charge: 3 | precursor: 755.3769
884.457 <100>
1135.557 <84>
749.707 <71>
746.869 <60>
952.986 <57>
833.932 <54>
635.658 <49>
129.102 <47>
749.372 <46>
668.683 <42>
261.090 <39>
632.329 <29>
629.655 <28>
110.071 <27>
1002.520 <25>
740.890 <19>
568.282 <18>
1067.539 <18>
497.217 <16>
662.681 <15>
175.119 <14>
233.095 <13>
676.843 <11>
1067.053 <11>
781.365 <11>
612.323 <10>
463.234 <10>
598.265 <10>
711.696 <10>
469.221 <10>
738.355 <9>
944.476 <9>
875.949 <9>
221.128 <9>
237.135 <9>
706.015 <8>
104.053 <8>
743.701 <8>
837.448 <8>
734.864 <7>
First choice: MEVHTWKERTEEGTLVYR
Reliability: 99%
Modifications: none | Share of listed intensity explained: 66% | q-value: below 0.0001 | Neutral mass: 2263.109 Da | Order not fixed by the main ion series: T10-E11, E12-Y17
Fragment annotation:
884.457 <100> = y14^2
1135.557 <84> = ?
749.707 <71> = prec-NH3^3
746.869 <60> = ?
952.986 <57> = y15^2
833.932 <54> = y13^2
635.658 <49> = y15^3
129.102 <47> = ?
749.372 <46> = prec-H2O^3
668.683 <42> = y16^3
261.090 <39> = b2
632.329 <29> = ?
629.655 <28> = ?
110.071 <27> = immonium H
1002.520 <25> = y16^2
740.890 <19> = y12^2
568.282 <18> = ?
1067.539 <18> = y9
497.217 <16> = b4
662.681 <15> = ?
175.119 <14> = y1
233.095 <13> = a2
676.843 <11> = y11^2
1067.053 <11> = ?
781.365 <11> = ?
612.323 <10> = y10^2
463.234 <10> = ?
598.265 <10> = b5
711.696 <10> = y17^3
469.221 <10> = a4
738.355 <9> = ?
944.476 <9> = y15-NH3^2
875.949 <9> = y14-NH3^2
221.128 <9> = ?
237.135 <9> = int(VH)
706.015 <8> = ?
104.053 <8> = immonium M
743.701 <8> = ?
837.448 <8> = y7
734.864 <7> = ?

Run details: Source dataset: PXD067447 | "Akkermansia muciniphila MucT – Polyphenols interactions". Biological source: Akkermansia muciniphila ATCC BAA-835. The sample: strain: MucT (ATCC BAA-835); material: cells; medium: basal medium; treatment: vehicle control; time: 21 h. The proteins were cleaved with trypsin. Mass spectrometer Orbitrap Exploris 480, fragmentation HCD.